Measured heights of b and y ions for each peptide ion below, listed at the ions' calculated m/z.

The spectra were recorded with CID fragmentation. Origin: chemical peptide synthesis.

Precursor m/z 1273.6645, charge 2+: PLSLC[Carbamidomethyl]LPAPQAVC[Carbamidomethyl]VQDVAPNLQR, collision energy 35
[411.26,30] (b(4))
[530.30,10] (y(4))
[571.29,50] (b(5))
[627.36,535] (y(5))
[684.37,131] (b(6))
[698.39,353] (y(6))
[699.86,131] (y(12)++)
[781.43,20] (b(7))
[797.46,222] (y(7))
[799.41,10] (y(14)++)
[847.94,71] (y(15)++)
[852.46,141] (b(8))
[912.49,151] (y(8))
[931.98,111] (y(17)++)
[988.52,91] (y(18)++)
[1040.55,182] (y(9))
[1068.54,40] (y(19)++)
[1077.58,50] (b(10))
[1125.08,20] (y(20)++)
[1139.62,101] (y(10))
[1148.61,71] (b(11))
[1168.60,40] (y(21)++)
[1225.14,10] (y(22)++)
[1247.68,161] (b(12))
[1299.65,404] (y(11))
[1398.72,141] (y(12))
[1407.71,20] (b(13))
[1469.75,151] (y(13))
[1506.78,61] (b(14))
[1597.81,10] (y(14))
[1634.84,30] (b(15))
[1694.86,747] (y(15))
[1749.87,71] (b(16))
[1765.90,61] (y(16))
[1848.93,111] (b(17))
[1862.95,999] (y(17))
[1919.97,172] (b(18))
[1976.04,91] (y(18))

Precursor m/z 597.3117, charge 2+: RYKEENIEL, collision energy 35
[261.14,55] (y(2))
[320.17,166] (b(2))
[353.68,22] (b(5)++)
[374.23,33] (y(3))
[410.70,100] (b(6)++)
[448.27,166] (b(3))
[467.24,488] (b(7)++)
[488.27,22] (y(4))
[531.76,999] (b(8)++)
[577.31,178] (b(4))
[706.35,233] (b(5))
[820.39,189] (b(6))
[874.45,22] (y(7))
[933.48,511] (b(7))
[1062.52,33] (b(8))

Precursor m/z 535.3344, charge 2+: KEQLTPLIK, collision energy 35
[250.15,164] (b(4)++)
[258.14,73] (b(2))
[260.20,145] (y(2))
[342.74,36] (y(6)++)
[349.20,36] (b(6)++)
[373.28,18] (y(3))
[386.20,54] (b(3))
[405.74,36] (b(7)++)
[406.77,36] (y(7)++)
[462.28,54] (b(8)++)
[470.33,527] (y(4))
[471.29,182] (y(8)++)
[499.29,127] (b(4))
[571.38,254] (y(5))
[600.34,164] (b(5))
[684.47,309] (y(6))
[697.39,18] (b(6))
[810.47,400] (b(7))
[812.52,545] (y(7))
[923.56,563] (b(8))
[941.57,999] (y(8))

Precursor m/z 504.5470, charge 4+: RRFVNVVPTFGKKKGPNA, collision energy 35
[301.15,50] (y(3))
[307.68,100] (y(6)++)
[337.20,100] (b(5)++)
[357.21,100] (b(9)+++)
[358.17,100] (y(4))
[371.73,100] (y(7)++)
[382.22,50] (y(11)+++)
[386.73,300] (b(6)++)
[400.24,300] (y(8)++)
[406.24,50] (b(10)+++)
[415.24,50] (y(12)+++)
[436.27,799] (b(7)++)
[460.28,150] (b(3))
[467.94,150] (b(12)+++)
[473.78,899] (y(9)++)
[484.79,749] (b(8)++)
[486.27,350] (y(5))
[510.64,100] (b(13)+++)
[519.30,50] (y(15)+++)
[535.32,749] (b(9)++)
[553.34,400] (b(14)+++)
[559.35,50] (b(4))
[568.33,50] (y(16)+++)
[572.35,150] (b(15)+++)
[572.83,599] (y(11)++)
[604.70,300] (b(16)+++)
[608.85,699] (b(10)++)
[614.36,749] (y(6))
[620.36,50] (y(17)+++)
[622.36,150] (y(12)++)
[637.36,999] (b(11)++)
[642.71,749] (b(17)+++)
[671.90,100] (y(13)++)
[701.41,549] (b(12)++)
[728.92,50] (y(14)++)
[742.46,100] (y(7))
[765.46,100] (b(13)++)
[799.48,250] (y(8))
[871.53,50] (b(7))

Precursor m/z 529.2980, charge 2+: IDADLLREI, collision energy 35
[229.12,460] (b(2))
[261.14,70] (y(2))
[300.16,140] (b(3))
[379.72,30] (y(6)++)
[399.23,130] (b(7)++)
[415.18,480] (b(4))
[417.25,999] (y(3))
[463.75,829] (b(8)++)
[472.76,70] (y(8)++)
[641.35,300] (b(6))
[643.41,330] (y(5))
[758.44,330] (y(6))
[797.45,380] (b(7))
[829.48,889] (y(7))
[926.49,330] (b(8))
[944.50,190] (y(8))

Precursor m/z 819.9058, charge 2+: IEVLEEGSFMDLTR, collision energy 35
[243.13,90] (b(2))
[276.17,60] (y(2))
[342.20,200] (b(3))
[389.25,90] (y(3))
[455.29,90] (b(4))
[504.28,330] (y(4))
[584.33,170] (b(5))
[592.77,20] (y(10)++)
[635.32,380] (y(5))
[649.31,40] (y(11)++)
[698.84,330] (y(12)++)
[713.37,290] (b(6))
[763.36,50] (y(13)++)
[770.39,170] (b(7))
[782.39,440] (y(6))
[857.43,130] (b(8))
[869.42,340] (y(7))
[926.44,999] (y(8))
[1004.49,160] (b(9))
[1055.48,729] (y(9))
[1135.53,200] (b(10))
[1184.53,629] (y(10))
[1250.56,110] (b(11))
[1297.61,360] (y(11))
[1363.65,100] (b(12))
[1396.68,150] (y(12))
[1464.69,60] (b(13))